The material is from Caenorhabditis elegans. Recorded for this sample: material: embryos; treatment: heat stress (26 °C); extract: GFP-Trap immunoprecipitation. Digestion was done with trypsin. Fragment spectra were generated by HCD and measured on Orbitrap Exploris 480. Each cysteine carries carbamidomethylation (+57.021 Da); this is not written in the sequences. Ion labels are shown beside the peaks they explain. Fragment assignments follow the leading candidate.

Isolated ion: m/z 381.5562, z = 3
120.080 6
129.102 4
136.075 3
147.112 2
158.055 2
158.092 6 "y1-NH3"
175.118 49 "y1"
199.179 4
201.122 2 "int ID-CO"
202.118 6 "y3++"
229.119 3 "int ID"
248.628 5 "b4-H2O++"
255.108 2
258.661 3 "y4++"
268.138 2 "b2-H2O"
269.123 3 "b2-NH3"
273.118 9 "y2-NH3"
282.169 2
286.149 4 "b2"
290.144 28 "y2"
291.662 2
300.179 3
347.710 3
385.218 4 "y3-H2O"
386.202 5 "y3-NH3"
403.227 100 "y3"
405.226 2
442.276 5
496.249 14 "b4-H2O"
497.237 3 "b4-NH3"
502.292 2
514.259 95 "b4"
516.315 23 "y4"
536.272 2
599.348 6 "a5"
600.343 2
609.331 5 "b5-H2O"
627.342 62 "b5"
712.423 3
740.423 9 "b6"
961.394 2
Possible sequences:
#1 ERIDLLLDR 99%
Mods: none | Chemical formula: C49H87N15O16 | Source protein: Propionyl-CoA carboxylase beta chain, mitochondrial (pccb-1, Q20676) | Location: 66-74 | Taxon: Caenorhabditis elegans | Residues whose order the peaks leave open: E1-R2, I3-D4